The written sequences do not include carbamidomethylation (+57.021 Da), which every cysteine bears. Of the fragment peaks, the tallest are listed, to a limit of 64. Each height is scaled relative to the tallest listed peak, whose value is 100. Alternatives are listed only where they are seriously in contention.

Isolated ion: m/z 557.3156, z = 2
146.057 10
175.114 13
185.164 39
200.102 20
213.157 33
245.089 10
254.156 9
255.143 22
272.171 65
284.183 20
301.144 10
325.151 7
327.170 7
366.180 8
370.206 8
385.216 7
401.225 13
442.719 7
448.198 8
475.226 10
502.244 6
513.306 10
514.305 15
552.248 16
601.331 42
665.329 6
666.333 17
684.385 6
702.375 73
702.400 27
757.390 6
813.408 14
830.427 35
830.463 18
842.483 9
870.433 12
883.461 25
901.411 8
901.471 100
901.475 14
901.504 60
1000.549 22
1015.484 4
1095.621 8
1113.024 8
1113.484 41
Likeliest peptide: LVAQTSLEPR (prob. 0.99)
Mods: none | Mass error: -2.1 ppm | Cleavages seen: 7 of 9 | Precursor neutral mass: 1112.617 Da
Ion assignments: 702.38 is y6 | 272.17 is y2 | 601.33 is y5 | 185.16 is a2 | 830.43 is y7 | 213.16 is b2 | 883.46 is y8-H2O | 255.14 is y2-NH3 | 1000.55 is y9 | 200.10 is internal AQ | 514.31 is y4 | 901.48 is y8 | 813.41 is y7-NH3 | 513.31 is b5 | 442.72 is y8-NH3^2

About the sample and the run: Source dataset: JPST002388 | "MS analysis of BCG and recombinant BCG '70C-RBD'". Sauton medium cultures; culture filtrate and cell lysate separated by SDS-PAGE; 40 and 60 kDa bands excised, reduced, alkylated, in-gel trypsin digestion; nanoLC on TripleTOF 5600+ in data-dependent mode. Sample conditions: organism: Mycobacterium bovis BCG; medium: Sauton medium; extract: SDS-PAGE gel band, in-gel trypsin digest. Proteins were cut into peptides with trypsin. Spectrometer: TripleTOF 5600.